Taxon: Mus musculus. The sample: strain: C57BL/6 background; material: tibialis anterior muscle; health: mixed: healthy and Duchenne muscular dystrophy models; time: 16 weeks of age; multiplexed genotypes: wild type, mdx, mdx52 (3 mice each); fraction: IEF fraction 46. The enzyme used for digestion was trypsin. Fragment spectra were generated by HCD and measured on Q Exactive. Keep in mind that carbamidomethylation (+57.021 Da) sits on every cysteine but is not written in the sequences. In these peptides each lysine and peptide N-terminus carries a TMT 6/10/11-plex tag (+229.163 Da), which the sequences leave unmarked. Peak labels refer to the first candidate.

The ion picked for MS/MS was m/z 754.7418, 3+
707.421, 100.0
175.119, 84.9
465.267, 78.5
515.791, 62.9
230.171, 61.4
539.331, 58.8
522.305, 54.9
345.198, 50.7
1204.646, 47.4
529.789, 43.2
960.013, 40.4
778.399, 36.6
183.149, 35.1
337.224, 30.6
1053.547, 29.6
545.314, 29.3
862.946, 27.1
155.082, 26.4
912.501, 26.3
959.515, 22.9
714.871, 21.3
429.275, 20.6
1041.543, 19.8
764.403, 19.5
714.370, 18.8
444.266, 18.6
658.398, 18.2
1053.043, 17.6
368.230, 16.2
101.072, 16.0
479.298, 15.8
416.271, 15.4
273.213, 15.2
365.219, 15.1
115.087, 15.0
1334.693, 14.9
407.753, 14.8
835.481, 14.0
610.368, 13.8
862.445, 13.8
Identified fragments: 175.119 -> y(1), 539.331 -> y(5), 610.368 -> y(6), 707.421 -> y(7), 835.481 -> y(8), 1204.646 -> y(12), 959.515 -> y(18)^2+, 345.198 -> b(1), 444.266 -> b(2), 545.314 -> b(3), 658.398 -> b(4), 407.753 -> b(5)^2+, 465.267 -> b(6)^2+, 529.789 -> b(7)^2+, 714.370 -> b(11)^2+, 778.399 -> b(12)^2+, 862.445 -> b(14)^2+, 368.230 -> y(3)-NH3, 522.305 -> y(5)-NH3, 912.501 -> b(6)-NH3, 1041.543 -> b(7)-NH3, 416.271 -> a(2), 155.082 -> internal-PG, 365.219 -> internal-PGPI, 101.072 -> immonium Q, 230.171 -> tag ion, 714.871 -> b(11)^2+ isotope, 862.946 -> b(14)^2+ isotope, 960.013 -> y(18)^2+ isotope
Best match: DVTLRDEPGSQQPAPGPIR, firm, 99%
Modified residues: only the fixed ones | Calculated monoisotopic mass: 2261.1967 Da | Backbone bonds with an ion: 12 of 18 | Protein: Methenyltetrahydrofolate synthase domain-containing protein (Mthfsd, Q3URQ7) | Species: Mus musculus | Measured neutral mass: 2261.204 Da | Residues the ladder does not order: P8-Q11, P15-I18